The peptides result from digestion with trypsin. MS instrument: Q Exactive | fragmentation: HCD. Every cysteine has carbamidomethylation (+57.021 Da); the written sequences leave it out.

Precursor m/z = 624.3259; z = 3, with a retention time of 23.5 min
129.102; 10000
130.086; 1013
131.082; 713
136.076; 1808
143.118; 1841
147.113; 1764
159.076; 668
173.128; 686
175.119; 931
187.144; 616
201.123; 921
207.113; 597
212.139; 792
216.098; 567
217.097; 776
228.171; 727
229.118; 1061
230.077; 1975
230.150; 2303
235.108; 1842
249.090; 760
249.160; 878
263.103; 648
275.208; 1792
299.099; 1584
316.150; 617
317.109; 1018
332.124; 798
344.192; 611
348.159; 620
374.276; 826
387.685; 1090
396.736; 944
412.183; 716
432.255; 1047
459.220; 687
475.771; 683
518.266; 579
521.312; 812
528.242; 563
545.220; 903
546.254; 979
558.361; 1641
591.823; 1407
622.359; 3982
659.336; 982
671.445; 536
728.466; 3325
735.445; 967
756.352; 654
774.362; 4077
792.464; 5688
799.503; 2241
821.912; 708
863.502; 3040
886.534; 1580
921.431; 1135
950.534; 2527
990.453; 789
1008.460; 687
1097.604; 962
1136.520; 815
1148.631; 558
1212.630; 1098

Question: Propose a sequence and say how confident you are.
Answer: TKNDSIDFSAGITM(ox)VKK 0.99

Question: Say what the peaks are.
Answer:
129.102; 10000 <y1-H2O>
130.086; 1013 <y1-NH3>
131.082; 713 <int. SA-CO>
136.076; 1808 <?>
143.118; 1841 <?>
147.113; 1764 <y1>
159.076; 668 <int. SA>
173.128; 686 <int. SI-CO>
175.119; 931 <?>
187.144; 616 <?>
201.123; 921 <int. SI>
207.113; 597 <int. FS-CO>
212.139; 792 <b2-H2O>
216.098; 567 <int. SAG>
217.097; 776 <int. FS-H2O>
228.171; 727 <int. VK>
229.118; 1061 <int. ID>
230.077; 1975 <int. ND>
230.150; 2303 <b2>
235.108; 1842 <int. FS>
249.090; 760 <int. TM(ox)>
249.160; 878 <?>
263.103; 648 <int. DF>
275.208; 1792 <y2>
299.099; 1584 <int. NDS-H2O>
316.150; 617 <int. DSI>
317.109; 1018 <int. NDS>
332.124; 798 <?>
344.192; 611 <b3>
348.159; 620 <int. TM(ox)V>
374.276; 826 <y3>
387.685; 1090 <b7++>
396.736; 944 <y7++>
412.183; 716 <?>
432.255; 1047 <y8++>
459.220; 687 <b4>
475.771; 683 <y9++>
518.266; 579 <?>
521.312; 812 <y4>
528.242; 563 <b5-H2O>
545.220; 903 <?>
546.254; 979 <b5>
558.361; 1641 <y5-CH4SO>
591.823; 1407 <?>
622.359; 3982 <y5>
659.336; 982 <b6>
671.445; 536 <y6-CH4SO>
728.466; 3325 <y7-CH4SO>
735.445; 967 <y6>
756.352; 654 <b7-H2O>
774.362; 4077 <b7>
792.464; 5688 <y7>
799.503; 2241 <y8-CH4SO>
821.912; 708 <?>
863.502; 3040 <y8>
886.534; 1580 <y9-CH4SO>
921.431; 1135 <b8>
950.534; 2527 <y9>
990.453; 789 <b9-H2O>
1008.460; 687 <b9>
1097.604; 962 <y10>
1136.520; 815 <b11>
1148.631; 558 <y11-CH4SO>
1212.630; 1098 <y11>